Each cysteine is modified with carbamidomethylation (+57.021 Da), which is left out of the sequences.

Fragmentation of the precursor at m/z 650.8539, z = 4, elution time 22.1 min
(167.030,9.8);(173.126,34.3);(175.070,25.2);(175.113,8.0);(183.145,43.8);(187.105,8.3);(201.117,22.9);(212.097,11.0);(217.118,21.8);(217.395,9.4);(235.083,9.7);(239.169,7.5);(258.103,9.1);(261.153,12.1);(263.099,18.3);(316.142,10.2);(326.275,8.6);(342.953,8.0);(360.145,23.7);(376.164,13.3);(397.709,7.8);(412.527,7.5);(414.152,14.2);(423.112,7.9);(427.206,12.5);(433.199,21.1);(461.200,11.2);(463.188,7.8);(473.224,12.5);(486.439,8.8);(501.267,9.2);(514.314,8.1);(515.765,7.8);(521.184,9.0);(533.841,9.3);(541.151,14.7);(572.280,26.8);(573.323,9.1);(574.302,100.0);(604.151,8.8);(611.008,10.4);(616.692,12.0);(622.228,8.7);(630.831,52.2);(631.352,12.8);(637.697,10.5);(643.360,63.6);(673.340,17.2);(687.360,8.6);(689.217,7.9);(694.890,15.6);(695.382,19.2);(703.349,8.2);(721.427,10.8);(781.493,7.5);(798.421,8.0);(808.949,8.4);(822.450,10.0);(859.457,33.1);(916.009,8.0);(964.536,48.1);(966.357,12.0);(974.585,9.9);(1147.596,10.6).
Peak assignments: 175.113 is y_1, 360.145 is internal PDF, 427.206 is internal PLTD, 433.199 is a_4, 461.200 is b_4, 473.224 is internal PDFI, 573.323 is y_14 3+, 574.302 is y_9 2+, 611.008 is y_15 3+, 630.831 is y_10 2+, 643.360 is y_16 3+, 673.340 is b_6, 694.890 is y_11 2+, 695.382 is y_11 2+ iso1, 808.949 is y_13 2+, 859.457 is y_14 2+, 916.009 is y_15 2+, 964.536 is y_16 2+, 1147.596 is y_9
Proposed sequence: TPDFIVPLTDLKIPSYEINIRR, 0.90
Modified residues: none
Elemental formula: C120H194N30O34
Precursor error: -19.5 ppm
From protein: Apolipoprotein B (APOB, A0A8V0XV56)

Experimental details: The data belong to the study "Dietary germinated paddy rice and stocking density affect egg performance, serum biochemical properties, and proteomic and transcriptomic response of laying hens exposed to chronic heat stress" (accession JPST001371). The sample is from Gallus gallus. Conditions of this sample: strain: Hy-line Brown; material: serum; heat stress: chronic cyclic 27-35 °C; method: nanoLC-MS/MS Q-TOF positive mode. The protein sample was treated with trypsin for digestion.